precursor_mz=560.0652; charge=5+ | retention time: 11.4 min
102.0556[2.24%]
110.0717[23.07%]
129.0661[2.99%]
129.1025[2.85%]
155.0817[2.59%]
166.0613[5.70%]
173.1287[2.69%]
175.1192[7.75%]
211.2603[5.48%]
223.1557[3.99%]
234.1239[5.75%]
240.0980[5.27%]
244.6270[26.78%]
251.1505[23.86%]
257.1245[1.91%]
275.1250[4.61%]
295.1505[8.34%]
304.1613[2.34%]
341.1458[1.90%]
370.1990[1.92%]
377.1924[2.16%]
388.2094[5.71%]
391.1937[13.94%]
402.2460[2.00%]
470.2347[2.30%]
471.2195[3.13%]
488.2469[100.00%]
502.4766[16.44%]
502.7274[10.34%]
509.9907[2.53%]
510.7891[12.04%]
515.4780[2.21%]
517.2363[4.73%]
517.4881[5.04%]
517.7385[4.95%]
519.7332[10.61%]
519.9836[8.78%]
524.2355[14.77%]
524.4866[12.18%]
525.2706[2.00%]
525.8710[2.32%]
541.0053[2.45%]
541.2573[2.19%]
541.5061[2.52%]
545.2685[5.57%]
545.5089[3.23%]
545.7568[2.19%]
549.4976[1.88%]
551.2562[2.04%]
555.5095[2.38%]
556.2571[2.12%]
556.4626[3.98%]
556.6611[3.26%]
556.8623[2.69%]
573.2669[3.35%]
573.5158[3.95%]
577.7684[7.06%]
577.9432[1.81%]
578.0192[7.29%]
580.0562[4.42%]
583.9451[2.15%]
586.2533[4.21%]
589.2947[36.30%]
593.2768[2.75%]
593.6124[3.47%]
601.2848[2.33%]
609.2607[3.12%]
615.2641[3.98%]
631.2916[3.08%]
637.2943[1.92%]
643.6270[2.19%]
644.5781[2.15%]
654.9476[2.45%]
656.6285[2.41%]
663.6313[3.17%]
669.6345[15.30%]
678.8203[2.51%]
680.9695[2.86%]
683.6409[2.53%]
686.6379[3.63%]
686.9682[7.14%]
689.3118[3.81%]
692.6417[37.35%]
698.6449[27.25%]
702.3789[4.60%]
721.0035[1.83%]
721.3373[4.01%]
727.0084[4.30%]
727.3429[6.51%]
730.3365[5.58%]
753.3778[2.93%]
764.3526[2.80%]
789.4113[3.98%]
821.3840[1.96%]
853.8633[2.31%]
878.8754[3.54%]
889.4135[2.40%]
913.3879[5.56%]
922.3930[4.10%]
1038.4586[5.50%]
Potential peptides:
#1 LHHHLDHNNTHHFHNDSITPSER via the M+1 peak | good
Explained intensity: 53% | Bonds covered: 14 of 22 | Species: Homo sapiens
Fragment matches: 175.1192 (y1) | 304.1613 (y2) | 391.1937 (y3) | 488.2469 (y4) | 244.6270 (y4++) | 589.2947 (y5) | 295.1505 (y5++) | 702.3789 (y6) | 789.4113 (y7) | 251.1505 (b2) | 388.2094 (b3) | 525.2706 (b4) | 753.3778 (b6) | 377.1924 (b6++) | 678.8203 (b11++) | 889.4135 (b14++) | 593.2768 (b14+++) | 631.2916 (b15+++) | 669.6345 (b16+++) | 698.6449 (b17+++) | 470.2347 (y4-H2O) | 471.2195 (y4-NH3) | 370.1990 (b3-H2O) | 551.2562 (b9-NH3++) | 601.2848 (b10-H2O++) | 1038.4586 (b17-H2O++) | 223.1557 (a2) | 556.2571 (p-H2O^5) | 556.4626 (p-NH3^5) | 275.1250 (int HH) | 102.0556 (immonium E) | 110.0717 (immonium H) | 556.6611 (p-NH3^5 iso1) | 556.8623 (p-NH3^5 iso2) | 593.6124 (b14+++ iso1)

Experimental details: Taxonomy: Homo sapiens. The sample: strain: U2OS; material: cells; method: Q Exactive HF. Proteolysis was carried out with trypsin. The spectra were recorded with HCD fragmentation.